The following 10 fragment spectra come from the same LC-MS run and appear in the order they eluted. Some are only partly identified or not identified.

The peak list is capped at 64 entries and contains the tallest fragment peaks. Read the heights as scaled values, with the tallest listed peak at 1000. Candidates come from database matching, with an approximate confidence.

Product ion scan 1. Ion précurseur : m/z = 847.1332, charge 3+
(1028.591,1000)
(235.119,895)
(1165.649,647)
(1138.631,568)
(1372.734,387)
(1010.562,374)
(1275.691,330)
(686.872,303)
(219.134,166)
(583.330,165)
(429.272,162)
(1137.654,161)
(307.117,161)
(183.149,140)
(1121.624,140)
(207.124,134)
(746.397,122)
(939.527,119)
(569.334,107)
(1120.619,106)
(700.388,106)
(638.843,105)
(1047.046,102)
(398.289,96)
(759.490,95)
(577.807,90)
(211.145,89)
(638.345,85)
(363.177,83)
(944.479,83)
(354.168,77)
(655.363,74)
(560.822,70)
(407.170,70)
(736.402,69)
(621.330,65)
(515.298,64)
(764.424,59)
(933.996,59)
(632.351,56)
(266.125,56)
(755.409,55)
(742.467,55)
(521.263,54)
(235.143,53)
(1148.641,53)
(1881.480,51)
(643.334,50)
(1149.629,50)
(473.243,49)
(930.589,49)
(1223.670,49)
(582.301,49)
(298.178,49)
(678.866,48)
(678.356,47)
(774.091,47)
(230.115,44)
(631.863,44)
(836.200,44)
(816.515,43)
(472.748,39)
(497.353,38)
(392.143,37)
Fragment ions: 219.134: y(2); 429.272: y(4); 655.363: y(6); 939.527: y(8); 1010.562: y(9); 1138.631: y(10); 1275.691: y(11); 638.345: y(11)++; 1372.734: y(12); 686.872: y(12)++; 755.409: y(13)++; 398.289: b(3); 497.353: b(4); 759.490: b(6); 816.515: b(7); 1028.591: b(9); 1165.649: b(10); 583.330: b(10)++; 631.863: b(11)++; 700.388: b(12)++; 764.424: b(13)++; 1120.619: y(10)-H2O; 678.356: y(12)-NH3++; 746.397: y(13)-H2O++; 742.467: b(6)-NH3; 1137.654: a(10); 183.149: int. PI-CO; 207.124: int. HP-CO; 211.145: int. PI; 235.119: int. HP; 266.125: int. HQ; 298.178: int. PIS; 363.177: int. PHQ; 407.170: int. GPDH; 638.843: y(11)++ isotope; 1121.624: y(10)-H2O isotope
Candidate: KLRVYVGPDHPHQAQRPEPISL picked at isotope +2 - 0.99
Species: Nitrospira moscoviensis

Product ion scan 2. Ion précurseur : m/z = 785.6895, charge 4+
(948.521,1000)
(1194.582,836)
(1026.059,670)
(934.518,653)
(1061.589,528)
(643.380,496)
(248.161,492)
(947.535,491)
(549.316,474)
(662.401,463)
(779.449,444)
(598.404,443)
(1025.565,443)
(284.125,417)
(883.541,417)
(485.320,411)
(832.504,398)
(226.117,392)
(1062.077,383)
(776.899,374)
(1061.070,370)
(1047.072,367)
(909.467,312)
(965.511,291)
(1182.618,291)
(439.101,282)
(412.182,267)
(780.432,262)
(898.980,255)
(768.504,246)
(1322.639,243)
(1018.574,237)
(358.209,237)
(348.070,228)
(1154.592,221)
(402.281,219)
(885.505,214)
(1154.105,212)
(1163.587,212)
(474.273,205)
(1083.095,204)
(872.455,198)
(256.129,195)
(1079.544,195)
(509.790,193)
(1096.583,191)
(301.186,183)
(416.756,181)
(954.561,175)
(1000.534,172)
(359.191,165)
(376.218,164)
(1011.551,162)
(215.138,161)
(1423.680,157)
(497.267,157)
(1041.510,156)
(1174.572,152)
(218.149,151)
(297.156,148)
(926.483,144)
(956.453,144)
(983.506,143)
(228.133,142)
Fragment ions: 402.281: y(3); 549.316: y(4); 662.401: y(5); 832.504: y(7); 416.756: y(7)++; 947.535: y(8); 474.273: y(8)++; 1018.574: y(9); 509.790: y(9)++; 898.980: b(16)++; 948.521: b(17)++; 1025.565: b(19)++; 1061.070: b(20)++; 1096.583: b(21)++; 1154.105: b(22)++; 1182.618: b(23)++; 485.320: y(4)-CH4SO; 598.404: y(5)-CH4SO; 768.504: y(7)-CH4SO; 226.117: int. PGA; 228.133: int. GAV; 297.156: int. PGAA; 412.182: int. PGAAN[Deamidated]; 1026.059: b(19)++ isotope
Candidate: VVESRPEENLLFVRGAVPGAAN[Deamidated]GLIM[Oxidation]VRK picked at isotope +1 - 0.90
Species: Nitrospira moscoviensis

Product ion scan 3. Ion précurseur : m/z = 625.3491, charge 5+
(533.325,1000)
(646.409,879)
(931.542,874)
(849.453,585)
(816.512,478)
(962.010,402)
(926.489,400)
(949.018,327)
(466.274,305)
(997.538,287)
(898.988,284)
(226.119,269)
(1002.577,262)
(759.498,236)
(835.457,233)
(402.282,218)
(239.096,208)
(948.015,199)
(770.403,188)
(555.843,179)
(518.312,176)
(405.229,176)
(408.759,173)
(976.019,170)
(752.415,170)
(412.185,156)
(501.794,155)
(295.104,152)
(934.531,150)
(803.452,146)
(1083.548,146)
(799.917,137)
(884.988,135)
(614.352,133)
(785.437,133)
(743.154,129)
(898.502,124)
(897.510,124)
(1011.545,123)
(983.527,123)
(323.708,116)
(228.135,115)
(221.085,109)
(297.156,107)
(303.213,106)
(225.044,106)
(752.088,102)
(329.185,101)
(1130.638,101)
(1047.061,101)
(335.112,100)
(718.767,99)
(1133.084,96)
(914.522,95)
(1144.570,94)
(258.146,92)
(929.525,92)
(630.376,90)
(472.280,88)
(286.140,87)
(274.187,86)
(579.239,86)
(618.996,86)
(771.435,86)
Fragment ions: 303.213: y(2); 402.282: y(3); 533.325: y(4); 646.409: y(5); 323.708: y(5)++; 759.498: y(6); 816.512: y(7); 408.759: y(7)++; 931.542: y(8); 466.274: y(8)++; 1002.577: y(9); 501.794: y(9)++; 1130.638: y(11); 614.352: y(12)++; 898.988: b(16)++; 914.522: y(8)-NH3; 226.119: int. PGA; 228.135: int. NL; 286.140: int. N[Deamidated]GL; 297.156: int. PGAA; 412.185: int. PGAAN[Deamidated]
Candidate: VVESRPEENLLFVRGAVPGAAN[Deamidated]GLIMVRK - 0.90
Precursor mass error: +0.7 ppm
Species: Nitrospira moscoviensis

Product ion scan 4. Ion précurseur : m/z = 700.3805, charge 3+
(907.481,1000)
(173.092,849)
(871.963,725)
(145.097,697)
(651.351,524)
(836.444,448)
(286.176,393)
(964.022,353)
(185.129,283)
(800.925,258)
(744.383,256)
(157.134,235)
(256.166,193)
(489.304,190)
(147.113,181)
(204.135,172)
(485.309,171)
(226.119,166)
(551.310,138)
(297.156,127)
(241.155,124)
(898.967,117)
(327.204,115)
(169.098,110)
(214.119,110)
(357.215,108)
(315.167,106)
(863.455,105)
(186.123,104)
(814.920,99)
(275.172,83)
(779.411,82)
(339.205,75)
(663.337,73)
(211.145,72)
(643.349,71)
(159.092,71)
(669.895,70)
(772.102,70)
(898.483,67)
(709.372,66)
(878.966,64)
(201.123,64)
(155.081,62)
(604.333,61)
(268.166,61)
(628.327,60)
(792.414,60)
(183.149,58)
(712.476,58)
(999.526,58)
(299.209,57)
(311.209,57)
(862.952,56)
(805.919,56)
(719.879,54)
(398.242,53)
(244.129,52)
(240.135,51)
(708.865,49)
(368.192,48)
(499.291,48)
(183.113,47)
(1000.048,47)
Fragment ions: nothing assigned
Candidate: no peptide assigned

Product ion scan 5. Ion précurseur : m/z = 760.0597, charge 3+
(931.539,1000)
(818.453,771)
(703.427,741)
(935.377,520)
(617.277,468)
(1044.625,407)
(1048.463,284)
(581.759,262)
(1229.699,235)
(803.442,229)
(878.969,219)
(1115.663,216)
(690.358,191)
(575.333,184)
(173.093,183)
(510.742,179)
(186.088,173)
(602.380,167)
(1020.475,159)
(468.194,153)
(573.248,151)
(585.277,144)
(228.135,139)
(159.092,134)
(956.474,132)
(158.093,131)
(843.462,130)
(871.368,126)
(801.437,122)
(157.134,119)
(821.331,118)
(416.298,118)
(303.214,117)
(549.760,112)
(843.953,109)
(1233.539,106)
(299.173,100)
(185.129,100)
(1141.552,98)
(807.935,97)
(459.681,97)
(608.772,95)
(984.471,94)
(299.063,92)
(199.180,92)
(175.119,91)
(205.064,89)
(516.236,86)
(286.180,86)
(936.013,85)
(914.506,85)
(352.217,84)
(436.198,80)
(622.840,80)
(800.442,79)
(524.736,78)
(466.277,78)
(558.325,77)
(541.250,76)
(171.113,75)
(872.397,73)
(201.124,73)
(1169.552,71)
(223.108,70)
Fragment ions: 303.214: y(2); 416.298: y(3); 602.380: y(4); 703.427: y(5); 352.217: y(5)++; 818.453: y(6); 931.539: y(7); 466.277: y(7)++; 1044.625: y(8); 1115.663: y(9); 558.325: y(9)++; 1229.699: y(10); 205.064: b(2); 821.331: b(7); 935.377: b(9); 468.194: b(9)++; 1048.463: b(10); 524.736: b(10)++; 581.759: b(11)++; 1233.539: b(12); 617.277: b(12)++; 800.442: y(6)-H2O; 914.506: y(7)-NH3; 459.681: b(9)-NH3++; 984.471: b(10)-CH4SO; 573.248: b(11)-NH3++; 1169.552: b(12)-CH4SO; 608.772: b(12)-NH3++; 1020.475: a(10); 157.134: int. AL-CO; 158.093: int. NA-CO; 171.113: int. GI; 185.129: int. AL; 186.088: int. NA; 228.135: int. IN; 299.173: int. INA; 159.092: immonium W
Candidate: M[Oxidation]GNTRMNGGINALLDTWIRK picked at isotope +1 - 0.80 / MGNTRM[Oxidation]NGGINALLDTWIRK picked at isotope +1 - 0.15

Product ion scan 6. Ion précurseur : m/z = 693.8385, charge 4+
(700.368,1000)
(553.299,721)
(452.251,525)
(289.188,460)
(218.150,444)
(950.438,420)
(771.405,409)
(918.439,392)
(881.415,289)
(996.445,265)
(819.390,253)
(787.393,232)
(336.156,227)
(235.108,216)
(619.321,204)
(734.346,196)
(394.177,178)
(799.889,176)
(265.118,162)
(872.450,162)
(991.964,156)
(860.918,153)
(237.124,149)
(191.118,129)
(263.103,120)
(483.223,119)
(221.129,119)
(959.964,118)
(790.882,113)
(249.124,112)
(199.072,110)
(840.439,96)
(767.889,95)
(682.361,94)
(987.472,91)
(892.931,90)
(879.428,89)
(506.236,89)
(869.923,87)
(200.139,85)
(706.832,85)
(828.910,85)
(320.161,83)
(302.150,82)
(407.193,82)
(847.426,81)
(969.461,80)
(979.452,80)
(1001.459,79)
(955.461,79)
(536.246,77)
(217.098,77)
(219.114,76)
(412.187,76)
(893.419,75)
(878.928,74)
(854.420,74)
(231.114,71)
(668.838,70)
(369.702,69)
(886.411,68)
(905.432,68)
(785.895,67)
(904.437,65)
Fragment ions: 218.150: y(2); 289.188: y(3); 452.251: y(4); 553.299: y(5); 700.368: y(6); 771.405: y(7); 872.450: y(8); 987.472: y(9); 263.103: b(2); 506.236: b(4); 881.415: b(7); 996.445: b(8); 706.832: b(11)++; 799.889: b(13)++; 892.931: b(14)++; 950.438: b(15)++; 200.139: y(2)-H2O; 682.361: y(6)-H2O; 969.461: y(9)-H2O; 790.882: b(13)-H2O++; 991.964: b(16)-H2O++; 235.108: a(2); 191.118: int. AF-CO; 219.114: int. AF; 221.129: int. FT-CO; 231.114: int. FT-H2O; 237.124: int. TY-CO; 249.124: int. FT; 265.118: int. TY; 302.150: int. TAF-H2O; 320.161: int. TAF; 336.156: int. TYA; 394.177: int. FTY-H2O; 407.193: int. TYAA; 412.187: int. FTY; 483.223: int. AFTY
Candidate: FDSRFLDDM[Oxidation]LRVSWDTAFTYAAK picked at isotope +1 - 0.99

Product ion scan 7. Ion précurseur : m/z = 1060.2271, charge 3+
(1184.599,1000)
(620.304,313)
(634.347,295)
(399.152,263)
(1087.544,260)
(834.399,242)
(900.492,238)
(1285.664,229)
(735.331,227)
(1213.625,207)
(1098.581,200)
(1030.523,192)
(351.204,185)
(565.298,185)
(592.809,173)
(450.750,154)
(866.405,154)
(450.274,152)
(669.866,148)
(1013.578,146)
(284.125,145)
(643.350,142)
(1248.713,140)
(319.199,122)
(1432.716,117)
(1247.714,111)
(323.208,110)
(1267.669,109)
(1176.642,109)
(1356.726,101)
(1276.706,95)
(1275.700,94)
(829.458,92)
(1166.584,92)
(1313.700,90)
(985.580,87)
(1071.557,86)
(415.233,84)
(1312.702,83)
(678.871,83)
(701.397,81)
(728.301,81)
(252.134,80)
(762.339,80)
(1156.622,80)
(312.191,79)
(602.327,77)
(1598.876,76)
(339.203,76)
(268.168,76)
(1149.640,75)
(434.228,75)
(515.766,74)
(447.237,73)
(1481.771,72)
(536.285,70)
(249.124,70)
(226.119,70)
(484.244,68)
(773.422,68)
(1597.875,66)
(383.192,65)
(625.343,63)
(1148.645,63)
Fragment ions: 319.199: y(3); 434.228: y(4); 620.304: y(5); 735.331: y(6); 834.399: y(7); 1030.523: y(9); 515.766: y(9)++; 1087.544: y(10); 1184.599: y(11); 592.809: y(11)++; 1432.716: y(13); 339.203: b(4); 1312.702: b(13); 1597.875: b(16); 1166.584: y(11)-H2O; 252.134: int. PGP; 268.168: int. GIP; 312.191: int. PLT; 351.204: int. PGPV; 450.274: int. PGPVV; 565.298: int. PGPVVD; 1313.700: b(13) isotope; 1598.876: b(16) isotope
Candidate: AGIPLTQTRVGSMLTAFFTPGPVVDWDTAK picked at isotope +2 - 0.90
Species: Nitrospira moscoviensis

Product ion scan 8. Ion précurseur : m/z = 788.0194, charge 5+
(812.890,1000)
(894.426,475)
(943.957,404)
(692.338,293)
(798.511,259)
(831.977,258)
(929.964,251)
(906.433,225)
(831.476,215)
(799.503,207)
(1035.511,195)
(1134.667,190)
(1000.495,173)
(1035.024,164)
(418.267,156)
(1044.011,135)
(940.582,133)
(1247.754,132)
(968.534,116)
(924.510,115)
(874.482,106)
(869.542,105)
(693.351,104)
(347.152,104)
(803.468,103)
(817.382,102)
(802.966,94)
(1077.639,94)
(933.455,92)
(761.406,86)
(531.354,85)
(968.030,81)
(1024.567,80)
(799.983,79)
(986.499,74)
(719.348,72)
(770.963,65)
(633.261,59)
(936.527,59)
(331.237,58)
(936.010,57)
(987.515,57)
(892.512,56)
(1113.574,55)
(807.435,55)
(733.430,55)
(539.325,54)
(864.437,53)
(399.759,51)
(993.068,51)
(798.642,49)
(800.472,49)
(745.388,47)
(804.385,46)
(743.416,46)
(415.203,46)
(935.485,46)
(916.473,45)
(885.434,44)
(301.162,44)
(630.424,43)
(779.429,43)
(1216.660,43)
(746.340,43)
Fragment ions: 331.237: y(3); 418.267: y(4); 531.354: y(5); 630.424: y(6); 798.511: y(8); 399.759: y(8)++; 869.542: y(9); 940.582: y(10); 1077.639: y(11); 539.325: y(11)++; 1134.667: y(12); 1247.754: y(13); 802.966: y(16)++; 831.476: y(17)++; 924.510: y(18)++; 968.030: y(19)++; 1024.567: y(20)++; 301.162: b(3); 692.338: b(6); 906.433: b(8); 812.890: b(14)++; 894.426: b(15)++; 943.957: b(16)++; 1000.495: b(17)++; 1044.011: b(18)++; 770.963: y(16)-CH4SO++; 892.512: y(18)-CH4SO++; 804.385: b(14)-NH3++; 1035.511: b(18)-NH3++; 415.203: int. GPM[Oxidation]I; 803.468: y(16)++ isotope; 831.977: y(17)++ isotope; 968.534: y(19)++ isotope
Candidate: GSRLYDVDGNRYLDYVLSWGPM[Oxidation]ILGHAAPAVISAIK picked at isotope +2 - 0.99
Species: Nitrospira moscoviensis

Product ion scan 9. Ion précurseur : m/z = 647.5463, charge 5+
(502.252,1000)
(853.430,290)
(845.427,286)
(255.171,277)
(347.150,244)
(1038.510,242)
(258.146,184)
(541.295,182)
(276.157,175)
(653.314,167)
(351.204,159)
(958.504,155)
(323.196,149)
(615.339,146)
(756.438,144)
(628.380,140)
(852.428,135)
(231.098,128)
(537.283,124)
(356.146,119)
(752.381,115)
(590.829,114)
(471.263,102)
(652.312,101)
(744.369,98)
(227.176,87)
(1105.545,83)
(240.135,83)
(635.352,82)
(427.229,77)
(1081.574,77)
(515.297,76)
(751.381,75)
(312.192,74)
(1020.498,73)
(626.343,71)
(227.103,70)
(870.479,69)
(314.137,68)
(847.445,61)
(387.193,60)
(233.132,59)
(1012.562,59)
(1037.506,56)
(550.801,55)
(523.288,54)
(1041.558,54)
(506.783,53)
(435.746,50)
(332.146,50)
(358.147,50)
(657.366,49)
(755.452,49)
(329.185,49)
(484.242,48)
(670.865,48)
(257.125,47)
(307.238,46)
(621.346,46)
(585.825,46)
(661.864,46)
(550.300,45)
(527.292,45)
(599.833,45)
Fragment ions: 276.157: y(2); 502.252: y(4); 615.339: y(5); 744.369: y(6); 845.427: y(7); 958.504: y(8); 1105.545: y(9); 515.297: b(5); 258.146: b(5)++; 628.380: b(6); 756.438: b(7); 870.479: b(8); 435.746: b(8)++; 471.263: b(9)++; 1012.562: b(10); 506.783: b(10)++; 550.300: b(11)++; 599.833: b(12)++; 635.352: b(13)++; 670.865: b(14)++; 387.193: y(3)-H2O; 484.242: y(4)-H2O; 427.229: b(4)-NH3; 1081.574: b(11)-H2O; 541.295: b(11)-H2O++; 590.829: b(12)-H2O++; 626.343: b(13)-H2O++; 661.864: b(14)-H2O++; 227.103: int. PE; 231.098: int. TE; 257.125: int. NAA; 314.137: int. TTE-H2O; 329.185: int. AASV; 332.146: int. TTE; 356.146: int. PEE; 550.801: b(11)++ isotope
Candidate: VSRTALQNAASVAALMLTTEVM[Oxidation]ITEIPEEK picked at isotope +1 - 0.90 / VSRTALQNAASVAALM[Oxidation]LTTEVMITEIPEEK picked at isotope +1 - 0.05
Species: Nitrospira moscoviensis

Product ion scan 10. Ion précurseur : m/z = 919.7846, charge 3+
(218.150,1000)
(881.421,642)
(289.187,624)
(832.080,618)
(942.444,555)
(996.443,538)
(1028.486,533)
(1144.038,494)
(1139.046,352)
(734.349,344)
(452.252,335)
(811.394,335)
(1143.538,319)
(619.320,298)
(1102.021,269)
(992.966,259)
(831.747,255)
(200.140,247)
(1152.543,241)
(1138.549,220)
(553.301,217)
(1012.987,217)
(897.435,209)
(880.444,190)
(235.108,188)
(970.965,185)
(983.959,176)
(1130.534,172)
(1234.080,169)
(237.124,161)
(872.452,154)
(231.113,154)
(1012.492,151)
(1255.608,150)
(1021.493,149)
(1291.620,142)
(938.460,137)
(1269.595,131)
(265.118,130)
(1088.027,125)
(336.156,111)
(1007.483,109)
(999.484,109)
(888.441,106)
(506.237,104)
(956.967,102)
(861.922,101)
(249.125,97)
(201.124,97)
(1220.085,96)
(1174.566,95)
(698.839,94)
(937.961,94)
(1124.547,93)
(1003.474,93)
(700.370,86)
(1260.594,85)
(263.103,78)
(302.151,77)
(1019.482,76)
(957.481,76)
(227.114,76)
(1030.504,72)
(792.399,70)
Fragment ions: 218.150: y(2); 289.187: y(3); 452.252: y(4); 553.301: y(5); 700.370: y(6); 872.452: y(8); 1260.594: y(11); 880.444: y(15)++; 937.961: y(16)++; 831.747: y(21)+++; 263.103: b(2); 506.237: b(4); 881.421: b(7); 996.443: b(8); 698.839: b(11)++; 942.444: b(15)++; 992.966: b(16)++; 1028.486: b(17)++; 1102.021: b(18)++; 1152.543: b(19)++; 1234.080: b(20)++; 1269.595: b(21)++; 200.140: y(2)-H2O; 201.124: y(2)-NH3; 983.959: b(16)-H2O++; 1019.482: b(17)-H2O++; 1143.538: b(19)-H2O++; 1144.038: b(19)-NH3++; 235.108: a(2); 231.113: int. FT-H2O; 237.124: int. TY-CO; 249.125: int. FT; 265.118: int. TY; 336.156: int. TYA; 832.080: y(21)+++ isotope; 938.460: y(16)++ isotope
Candidate: FDSRFLDDMLRVSWDTAFTYAAK picked at isotope +2 - 0.99

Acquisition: Taxon: Nitrospira moscoviensis. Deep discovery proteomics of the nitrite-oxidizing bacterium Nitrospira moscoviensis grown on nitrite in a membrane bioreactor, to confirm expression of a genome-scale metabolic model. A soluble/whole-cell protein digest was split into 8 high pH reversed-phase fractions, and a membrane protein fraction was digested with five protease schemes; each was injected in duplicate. Conditions of this sample: strain: M-1; genome: NZ_CP011801.1; material: cells; medium: NOB mineral salts medium with nitrite; setting: membrane bioreactor, steady state; extract: membrane protein fraction (DDM solubilised). The proteins had been digested by trypsin. Instrument = Q Exactive.